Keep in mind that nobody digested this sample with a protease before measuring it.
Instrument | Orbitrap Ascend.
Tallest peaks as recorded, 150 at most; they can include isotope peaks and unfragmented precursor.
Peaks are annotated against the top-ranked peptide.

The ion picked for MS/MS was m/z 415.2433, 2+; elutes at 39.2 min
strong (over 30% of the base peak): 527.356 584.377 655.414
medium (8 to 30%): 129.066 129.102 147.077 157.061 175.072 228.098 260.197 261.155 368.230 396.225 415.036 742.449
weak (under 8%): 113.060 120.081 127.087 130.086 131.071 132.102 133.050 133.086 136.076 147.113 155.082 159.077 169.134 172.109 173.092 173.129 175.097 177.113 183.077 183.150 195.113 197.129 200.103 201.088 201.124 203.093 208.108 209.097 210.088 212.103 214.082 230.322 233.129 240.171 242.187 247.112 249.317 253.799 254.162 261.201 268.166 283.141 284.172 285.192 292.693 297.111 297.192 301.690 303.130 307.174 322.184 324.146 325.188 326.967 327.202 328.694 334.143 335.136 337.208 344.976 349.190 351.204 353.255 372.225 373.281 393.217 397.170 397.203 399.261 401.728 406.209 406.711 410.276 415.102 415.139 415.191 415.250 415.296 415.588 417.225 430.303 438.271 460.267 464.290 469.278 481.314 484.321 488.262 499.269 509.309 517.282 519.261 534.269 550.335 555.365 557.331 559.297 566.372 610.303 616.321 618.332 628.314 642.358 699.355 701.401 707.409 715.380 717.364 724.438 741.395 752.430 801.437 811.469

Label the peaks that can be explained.
147.113: y1 +K
260.197: y2 +L
373.281: y3 +L
430.303: y4 +G
527.356: y5 +P
584.377: y6 +G
292.693: y6²⁺
655.414: y7 +A
742.449: y8 +S
175.072: b2 +SS
303.130: b4 +AG
129.102: y1-H2O
130.086: y1-NH3
242.187: y2-H2O
724.438: y8-H2O
157.061: b2-H2O
228.098: b3-H2O
147.077: a2
127.087: int(GP-CO)
129.066: int(AG)
155.082: int(GP)
159.077: int(SA)
212.103: int(GPG)
268.166: int(PGL)
283.141: int(AGPG)
325.188: int(GPGL)
261.201: y2 iso1

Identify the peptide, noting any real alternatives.
SSAGPGLLK
How sure: 0.99

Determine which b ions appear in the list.
b2 and b4.

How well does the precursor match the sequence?
The theoretical m/z is 415.2425, which gives an error of +1.8 ppm.

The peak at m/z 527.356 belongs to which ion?
m/z 527.356 is assigned as y5, that is, the last 5 residues (PGLLK), charge 1+.